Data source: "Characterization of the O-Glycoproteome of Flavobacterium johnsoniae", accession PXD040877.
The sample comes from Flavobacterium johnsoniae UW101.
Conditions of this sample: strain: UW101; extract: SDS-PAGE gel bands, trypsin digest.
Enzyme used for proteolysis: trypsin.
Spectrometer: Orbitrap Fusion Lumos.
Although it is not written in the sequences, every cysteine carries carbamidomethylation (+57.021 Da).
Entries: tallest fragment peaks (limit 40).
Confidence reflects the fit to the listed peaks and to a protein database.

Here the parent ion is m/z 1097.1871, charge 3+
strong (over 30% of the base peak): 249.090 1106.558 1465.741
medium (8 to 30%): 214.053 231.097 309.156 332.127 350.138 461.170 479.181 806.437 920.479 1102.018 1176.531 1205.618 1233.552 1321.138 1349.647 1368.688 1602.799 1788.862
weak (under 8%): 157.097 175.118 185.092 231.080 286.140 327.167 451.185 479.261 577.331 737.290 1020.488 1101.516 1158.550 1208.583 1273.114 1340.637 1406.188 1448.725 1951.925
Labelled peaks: y1 at 175.118; b2-CH4SO at 185.092; b2-H2O at 231.080; int. TE at 231.097; b2 at 249.090; b3-CH4SO at 286.140; int. PGAT at 327.167; b3-H2O at 332.127; b3 at 350.138; a4 at 451.185; b4-H2O at 461.170; b4 at 479.181; y5 at 577.331; y8 at 806.437; y9 at 920.479; y19^2 at 1101.516; y19^2 isotope at 1102.018; y10 at 1106.558; b21-H2O^2 at 1176.531; y11 at 1205.618; y21^2 at 1208.583; b22-H2O^2 at 1233.552; y24^2 at 1321.138; y25-H2O^2 at 1340.637; y25^2 at 1349.647; y12 at 1368.688; y26^2 at 1406.188; y13-NH3 at 1448.725; y13 at 1465.741; y14 at 1602.799; y16 at 1788.862; y17 at 1951.925
Sequences that fit:
1) TM[+15.9949]TEIGPGATIYSYGEHPYVWNGTASTLTR, probability 99%
Mods: oxidation on M2; Theoretical neutral mass: 3288.5397 Da; Share of listed intensity explained: 89%; Bonds covered: 18 of 29; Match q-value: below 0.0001; Species: Flavobacterium johnsoniae; Precursor neutral mass: 3288.539 Da; Residues the ladder does not order: T1-M2, P7-A9, T10-I11, Y12-S13, G15-E16, G23-A25, S26-T29